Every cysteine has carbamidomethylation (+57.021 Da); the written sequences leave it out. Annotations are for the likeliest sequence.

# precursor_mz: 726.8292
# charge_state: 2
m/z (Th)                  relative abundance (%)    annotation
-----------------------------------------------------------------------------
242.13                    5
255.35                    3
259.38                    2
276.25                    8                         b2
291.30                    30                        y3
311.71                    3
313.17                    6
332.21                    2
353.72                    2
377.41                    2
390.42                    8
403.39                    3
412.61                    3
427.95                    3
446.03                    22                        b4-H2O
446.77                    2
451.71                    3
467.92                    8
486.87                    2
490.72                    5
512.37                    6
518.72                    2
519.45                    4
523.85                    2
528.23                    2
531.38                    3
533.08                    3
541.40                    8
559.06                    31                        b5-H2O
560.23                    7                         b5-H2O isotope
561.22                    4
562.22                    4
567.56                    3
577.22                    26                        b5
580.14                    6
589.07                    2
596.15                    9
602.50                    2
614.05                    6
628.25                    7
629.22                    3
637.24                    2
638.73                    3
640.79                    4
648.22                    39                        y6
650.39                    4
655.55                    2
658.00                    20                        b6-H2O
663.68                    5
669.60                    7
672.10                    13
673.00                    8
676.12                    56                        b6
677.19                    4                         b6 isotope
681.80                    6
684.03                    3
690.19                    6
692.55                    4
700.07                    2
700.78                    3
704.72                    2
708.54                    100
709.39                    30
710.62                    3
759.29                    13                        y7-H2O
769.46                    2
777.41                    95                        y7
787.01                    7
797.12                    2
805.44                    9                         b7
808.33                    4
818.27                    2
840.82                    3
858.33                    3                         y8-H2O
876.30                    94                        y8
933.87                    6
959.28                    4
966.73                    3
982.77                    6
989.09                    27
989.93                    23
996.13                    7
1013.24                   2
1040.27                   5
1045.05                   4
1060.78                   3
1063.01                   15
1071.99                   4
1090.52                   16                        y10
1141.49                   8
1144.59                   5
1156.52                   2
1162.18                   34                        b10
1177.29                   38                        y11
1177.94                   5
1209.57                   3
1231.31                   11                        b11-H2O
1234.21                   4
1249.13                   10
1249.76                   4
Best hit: DCSTLVEEEVSGK
Confidence in the match: 99%
Calculated mass: 1451.6450 Da
Precursor mass error: -0.8 ppm
Share of listed intensity explained: 52%
Backbone bonds with an ion: 6 of 12
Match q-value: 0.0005
Protein's organism: Oryza sativa
Measured neutral mass: 1451.644 Da
Stretches of unproven order: D1-C2, T4-L5, E8-V10, S11-K13

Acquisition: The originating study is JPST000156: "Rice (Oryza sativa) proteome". Sample: Oryza sativa. Conditions of this sample: material: undifferentiated cultured cells; extract: tryptic digest; fraction: SCX fraction 1. Proteins were digested with trypsin. The mass spectrometer used for acquisition was LTQ Orbitrap. The fragment scans are low resolution (about ±0.5 m/z).